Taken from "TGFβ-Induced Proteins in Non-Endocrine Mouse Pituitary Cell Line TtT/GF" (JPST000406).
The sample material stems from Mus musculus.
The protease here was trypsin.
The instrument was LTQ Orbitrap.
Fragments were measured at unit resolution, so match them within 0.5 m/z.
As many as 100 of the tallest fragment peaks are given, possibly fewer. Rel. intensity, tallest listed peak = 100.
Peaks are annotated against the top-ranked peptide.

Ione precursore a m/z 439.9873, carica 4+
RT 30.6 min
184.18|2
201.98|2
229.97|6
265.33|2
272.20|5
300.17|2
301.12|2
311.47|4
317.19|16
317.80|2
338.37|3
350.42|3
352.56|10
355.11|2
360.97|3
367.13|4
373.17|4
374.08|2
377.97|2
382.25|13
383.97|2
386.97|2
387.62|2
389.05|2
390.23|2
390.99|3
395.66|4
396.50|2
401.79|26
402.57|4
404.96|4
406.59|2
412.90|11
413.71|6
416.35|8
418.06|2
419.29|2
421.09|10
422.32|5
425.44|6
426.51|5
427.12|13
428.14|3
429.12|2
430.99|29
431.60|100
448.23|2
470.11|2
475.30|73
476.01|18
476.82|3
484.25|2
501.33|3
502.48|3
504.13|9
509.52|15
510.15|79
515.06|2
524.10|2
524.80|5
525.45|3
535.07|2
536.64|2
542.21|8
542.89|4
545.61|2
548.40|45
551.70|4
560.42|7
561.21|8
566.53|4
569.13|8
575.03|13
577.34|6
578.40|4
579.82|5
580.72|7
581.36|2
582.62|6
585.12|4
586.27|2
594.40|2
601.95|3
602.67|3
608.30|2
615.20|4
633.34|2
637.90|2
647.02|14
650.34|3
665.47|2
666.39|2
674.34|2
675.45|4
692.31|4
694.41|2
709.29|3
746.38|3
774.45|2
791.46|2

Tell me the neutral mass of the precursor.
(m/z − 1.00728) × 4 = 1755.920 Da.

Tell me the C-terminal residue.
That is lysine (K).

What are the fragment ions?
352.56 is y(6)++; 401.79 is y(7)++; 475.30 is y(8)++; 317.19 is y(8)+++; 647.02 is y(11)++; 431.60 is y(11)+++; 510.15 is y(13)+++; 548.40 is y(14)+++; 594.40 is b(5)+; 709.29 is b(6)+

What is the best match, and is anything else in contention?
NDTK(+6.02)EDVFVHQTAIK(+6.02), probability 99%

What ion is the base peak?
It is y(11)+++ at m/z 431.60: the last 11 residues (EDVFVHQTAIK), charge 3+.

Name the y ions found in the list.
y6, y7, y8, y11, y13 and y14.

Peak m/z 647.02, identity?
m/z 647.02, ion y(11)++, the last 11 residues (EDVFVHQTAIK), charge 2+.